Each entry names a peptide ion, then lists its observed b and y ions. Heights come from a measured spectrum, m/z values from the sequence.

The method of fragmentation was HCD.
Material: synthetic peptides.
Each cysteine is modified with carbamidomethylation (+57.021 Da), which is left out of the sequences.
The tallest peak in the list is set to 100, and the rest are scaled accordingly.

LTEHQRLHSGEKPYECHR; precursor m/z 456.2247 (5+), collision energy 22
175.119 48 y(1)+
215.139 87 b(2)+
236.608 59 y(3)++
287.794 29 y(6)+++
312.178 21 y(2)+
339.186 19 b(8)+++
368.197 12 b(9)+++
383.204 15 b(6)++
387.204 10 b(10)+++
421.524 100 y(10)+++
430.218 23 b(11)+++
431.187 97 y(6)++
472.209 33 y(3)+
472.916 22 b(12)+++
481.241 11 b(4)+
495.235 14 y(7)++
508.275 44 b(8)++
588.267 26 y(9)++
599.625 69 y(14)+++
601.251 20 y(4)+
602.636 39 b(15)+++
631.783 50 y(10)++
644.823 30 b(11)++
645.311 85 y(15)+++
708.871 15 b(12)++

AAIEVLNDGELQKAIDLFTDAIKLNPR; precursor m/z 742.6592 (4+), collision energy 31
143.081 9 b(2)+
175.119 2 y(1)+
256.166 25 b(3)+
272.172 4 y(2)+
314.200 2 y(5)++
343.201 3 y(9)+++
385.208 25 b(4)+
386.215 11 y(3)+
406.261 5 y(7)++
463.775 3 y(8)++
484.277 14 b(5)+
499.299 12 y(4)+
514.298 6 y(9)++
587.833 6 y(10)++
597.361 4 b(6)+
627.394 11 y(5)+
644.375 8 y(11)++
652.714 2 y(17)+++
701.888 7 y(12)++
714.735 16 y(19)+++
740.478 8 y(6)+
753.078 12 y(20)+++
758.430 7 y(13)++
791.092 58 y(21)+++
793.949 13 y(14)++
811.515 5 y(7)+
823.779 4 b(23)+++
828.787 100 y(22)+++
857.996 10 y(15)++
861.810 62 y(23)+++
899.488 21 b(25)+++
904.824 52 y(24)+++
922.025 5 y(16)++
926.542 6 y(8)+
942.518 11 y(25)+++
978.568 6 y(17)++
1027.589 8 y(9)+
1071.599 5 y(19)++
1129.113 4 y(20)++
1174.658 5 y(10)+
1186.134 5 y(21)++
1242.677 3 y(22)++
1402.769 3 y(12)+

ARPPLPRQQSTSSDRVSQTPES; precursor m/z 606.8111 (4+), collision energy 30
106.050 13 y(1)+
211.629 1 b(4)++
228.146 6 b(2)+
235.092 2 y(2)+
268.171 1 b(5)++
325.198 1 b(3)+
332.145 23 y(3)+
348.874 1 b(9)+++
377.884 1 b(10)+++
394.748 1 b(7)++
433.193 2 y(4)+
452.230 1 y(8)++
458.777 1 b(8)++
522.807 1 b(9)++
535.335 1 b(5)+
559.964 2 b(15)+++
561.251 1 y(5)+
566.323 1 b(10)++
592.987 2 b(16)+++
616.847 1 b(11)++
621.998 4 b(17)+++
660.363 1 b(12)++
664.684 25 b(18)+++
698.366 100 b(19)+++
730.717 1 b(20)+++
761.392 2 b(14)++
773.732 52 b(21)+++
1047.046 2 b(19)++

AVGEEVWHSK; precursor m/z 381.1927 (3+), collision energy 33
147.113 12 y(1)+
171.113 38 b(2)+
186.106 1 y(3)++
228.134 3 b(3)+
234.145 54 y(2)+
279.145 4 y(4)++
328.679 6 y(5)++
357.177 1 b(4)+
371.204 100 y(3)+
457.722 1 y(7)++
486.233 8 y(8)++
498.233 1 b(9)++
535.767 1 y(9)++
557.283 70 y(4)+
656.352 34 y(5)+
785.394 34 y(6)+
914.437 1 y(7)+
971.458 8 y(8)+

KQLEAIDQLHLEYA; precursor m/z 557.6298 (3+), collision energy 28
253.118 23 y(2)+
257.161 4 b(2)+
370.245 4 b(3)+
399.721 1 b(7)++
499.287 4 b(4)+
570.325 21 b(5)+
588.822 21 b(10)++
632.304 2 y(5)+
645.364 15 b(11)++
683.409 6 b(6)+
709.886 100 b(12)++
745.388 2 y(6)+
791.417 27 b(13)++
798.436 4 b(7)+
873.446 2 y(7)+
926.494 3 b(8)+
988.473 5 y(8)+
1039.578 3 b(9)+
1176.637 1 b(10)+

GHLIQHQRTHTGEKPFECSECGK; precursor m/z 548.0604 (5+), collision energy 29
147.113 15 y(1)+
195.088 100 b(2)+
204.134 16 y(2)+
308.172 28 b(3)+
364.165 28 y(3)+
370.639 7 y(6)++
403.551 8 b(10)+++
421.256 5 b(4)+
456.241 12 b(12)+++
493.208 10 y(4)+
499.255 10 b(13)+++
536.294 5 b(9)++
549.314 15 b(5)+
557.221 15 y(9)++
574.305 7 b(15)+++
580.240 48 y(5)+
604.823 19 b(10)++
621.268 6 y(10)++
641.621 10 y(16)+++
666.342 7 b(17)+++
684.307 20 y(17)+++
714.300 26 y(12)++
729.993 22 y(18)+++
740.270 36 y(6)+
748.379 7 b(13)++
748.696 6 b(19)+++
764.824 15 y(13)++
772.680 16 y(19)+++
869.313 15 y(7)+
1113.434 14 y(9)+

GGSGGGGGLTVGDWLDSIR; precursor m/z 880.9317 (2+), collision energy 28
175.119 10 y(1)+
202.082 1 b(3)+
259.104 2 b(4)+
288.203 3 y(2)+
316.125 3 b(5)+
373.147 3 b(6)+
375.235 16 y(3)+
430.168 2 b(7)+
487.190 5 b(8)+
490.262 16 y(4)+
581.299 2 y(10)++
600.274 10 b(9)+
603.346 12 y(5)+
701.321 8 b(10)+
723.373 2 y(14)++
751.884 3 y(15)++
780.394 4 y(16)++
789.425 23 y(6)+
800.390 12 b(11)+
823.910 4 y(17)++
852.421 1 y(18)++
857.411 2 b(12)+
904.452 11 y(7)+
961.474 100 y(8)+
972.438 4 b(13)+
1060.542 41 y(9)+
1161.590 63 y(10)+
1271.601 2 b(15)+
1274.674 11 y(11)+
1331.695 11 y(12)+
1386.628 2 b(16)+
1388.717 10 y(13)+
1445.738 5 y(14)+
1502.760 1 y(15)+